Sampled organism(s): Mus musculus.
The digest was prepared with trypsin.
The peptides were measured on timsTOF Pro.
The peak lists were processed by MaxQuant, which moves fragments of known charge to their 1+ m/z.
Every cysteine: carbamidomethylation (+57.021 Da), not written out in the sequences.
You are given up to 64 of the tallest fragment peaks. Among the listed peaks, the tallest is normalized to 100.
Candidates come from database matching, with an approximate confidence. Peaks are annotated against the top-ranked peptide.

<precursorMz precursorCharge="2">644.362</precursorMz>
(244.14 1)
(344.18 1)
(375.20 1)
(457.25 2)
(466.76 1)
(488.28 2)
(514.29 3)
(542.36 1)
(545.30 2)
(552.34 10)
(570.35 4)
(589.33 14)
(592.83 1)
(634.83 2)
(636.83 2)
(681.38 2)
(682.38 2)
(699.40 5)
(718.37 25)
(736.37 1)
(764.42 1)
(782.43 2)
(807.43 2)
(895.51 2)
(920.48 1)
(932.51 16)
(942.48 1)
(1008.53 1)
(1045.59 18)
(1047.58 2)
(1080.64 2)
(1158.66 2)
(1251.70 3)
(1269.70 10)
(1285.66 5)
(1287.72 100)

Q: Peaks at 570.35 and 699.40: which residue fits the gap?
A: With a residue mass of 129.04, glutamate (E) matches the gap of 129.05.

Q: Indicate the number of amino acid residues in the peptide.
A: A total of 10 residues.

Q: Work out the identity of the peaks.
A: {"375.20": "y3 +EAR", "488.28": "y4 +I", "589.33": "y5 +T", "718.37": "y6 +E", "932.51": "y7 +K(hib)", "466.76": "y7^2+", "1045.59": "y8 +L", "1158.66": "y9 +L", "570.35": "b4", "699.40": "b5 +E", "514.29": "y8-H2O^2+", "552.34": "b4-H2O", "681.38": "b5-H2O", "782.43": "b6-H2O", "895.51": "b7-H2O", "1287.72": "precursor", "344.18": "internal-K(hib)E"}

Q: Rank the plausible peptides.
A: ELLK(hib)ETIEAR
Confidence in the match: 90%

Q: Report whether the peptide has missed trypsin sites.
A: No, none.

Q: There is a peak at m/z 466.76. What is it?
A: mz=466.76; ion=y7^2+; description=the last 7 residues (KETIEAR), charge 2+